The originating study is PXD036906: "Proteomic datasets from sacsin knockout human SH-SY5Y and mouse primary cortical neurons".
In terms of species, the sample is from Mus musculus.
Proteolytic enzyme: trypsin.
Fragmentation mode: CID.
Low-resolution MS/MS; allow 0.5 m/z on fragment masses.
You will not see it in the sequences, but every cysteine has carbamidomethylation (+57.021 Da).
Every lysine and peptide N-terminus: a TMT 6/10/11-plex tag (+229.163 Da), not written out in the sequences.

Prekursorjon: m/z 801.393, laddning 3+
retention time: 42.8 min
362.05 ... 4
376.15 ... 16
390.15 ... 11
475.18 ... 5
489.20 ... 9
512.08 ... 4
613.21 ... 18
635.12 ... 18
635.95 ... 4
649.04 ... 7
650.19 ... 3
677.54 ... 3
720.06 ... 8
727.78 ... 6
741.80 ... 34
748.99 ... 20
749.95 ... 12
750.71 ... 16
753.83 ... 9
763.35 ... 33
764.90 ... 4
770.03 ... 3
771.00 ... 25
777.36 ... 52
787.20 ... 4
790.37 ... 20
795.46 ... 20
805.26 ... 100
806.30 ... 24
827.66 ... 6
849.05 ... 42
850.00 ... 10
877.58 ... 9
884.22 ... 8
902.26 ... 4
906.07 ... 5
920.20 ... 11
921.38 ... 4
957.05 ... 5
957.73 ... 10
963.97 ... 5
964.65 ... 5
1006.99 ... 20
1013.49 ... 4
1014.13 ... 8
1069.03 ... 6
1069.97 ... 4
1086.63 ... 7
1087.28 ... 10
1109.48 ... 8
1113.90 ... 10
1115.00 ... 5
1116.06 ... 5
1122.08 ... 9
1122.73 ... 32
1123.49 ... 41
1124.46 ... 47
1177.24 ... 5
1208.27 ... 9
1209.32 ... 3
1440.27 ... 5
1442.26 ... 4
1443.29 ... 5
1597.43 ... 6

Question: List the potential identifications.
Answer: CVCAEGYRQEDGICVK
Posterior probability: 99%

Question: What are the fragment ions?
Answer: 805.26 = y5 | 777.36 = y11++ | 849.05 = b5 | 741.80 = b10++ | 806.30 = y5 isotope | 748.99 = y10++ | 1006.99 = y15++ | 795.46 = precursor-H2O+++ | 790.37 = b11-H2O++ | 613.21 = b8++ | 635.12 = y3 | 376.15 = y1 | 390.15 = b1 | 920.20 = y6 | 850.00 = b5 isotope | 957.73 = y14++ | 877.58 = y13++ | 489.20 = b2 | 720.06 = b4 | 884.22 = b13++ | 649.04 = b3 | 1597.43 = b11 | 827.66 = b12++ | 475.18 = y2 | 906.07 = b6 | 1177.24 = y8 | 921.38 = y6 isotope | 635.95 = y3 isotope | 902.26 = y6-H2O | 787.20 = y5-H2O | 362.05 = a1 | 650.19 = b3 isotope

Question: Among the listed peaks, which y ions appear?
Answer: y1, y2, y3, y5, y6, y8, y10, y11, y13, y14 and y15.

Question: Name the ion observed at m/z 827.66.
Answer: The ion observed at m/z 827.66 is b12++. It represents the first 12 residues (CVCAEGYRQEDG), charge 2+.

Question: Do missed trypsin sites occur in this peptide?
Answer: Missed cleavage count: 1; located after R8.